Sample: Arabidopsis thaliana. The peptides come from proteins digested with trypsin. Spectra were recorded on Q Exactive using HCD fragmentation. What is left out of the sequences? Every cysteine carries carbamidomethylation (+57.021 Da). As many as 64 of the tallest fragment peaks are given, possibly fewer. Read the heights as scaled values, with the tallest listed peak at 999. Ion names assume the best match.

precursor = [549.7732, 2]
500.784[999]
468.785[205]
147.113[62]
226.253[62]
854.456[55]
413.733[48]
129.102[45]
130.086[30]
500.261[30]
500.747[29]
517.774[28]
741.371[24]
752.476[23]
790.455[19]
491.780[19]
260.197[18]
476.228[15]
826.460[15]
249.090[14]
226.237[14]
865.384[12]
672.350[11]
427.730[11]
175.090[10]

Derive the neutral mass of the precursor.
Applying (m/z − 1.00728) × 2 yields 1097.532 Da.

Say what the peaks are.
y1 +K 147.11; y2 +I 260.20; b2 +TM[Oxidation] 249.09; b4 +AR 476.23; b6 +PV 672.35; y1-H2O 129.10; y1-NH3 130.09; y7-H3PO4 752.48; b7-H3PO4 741.37; b8-H3PO4 854.46; b8-H3PO4++ 427.73; precursor-H3PO4++ 500.78; precursor-CH4SO++ 517.77

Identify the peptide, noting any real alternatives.
#1 TM[Oxidation]ARPVS[Phospho]IK, probability 0.99

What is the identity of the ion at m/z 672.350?
The ion observed at m/z 672.350 is b6. It represents the first 6 residues (TMARPV), charge 1+.

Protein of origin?
Uncharacterized protein T10D10.3 (T10D10.3, Q9C9E8), residues 637 to 645; number of other genes with the same peptide: 4.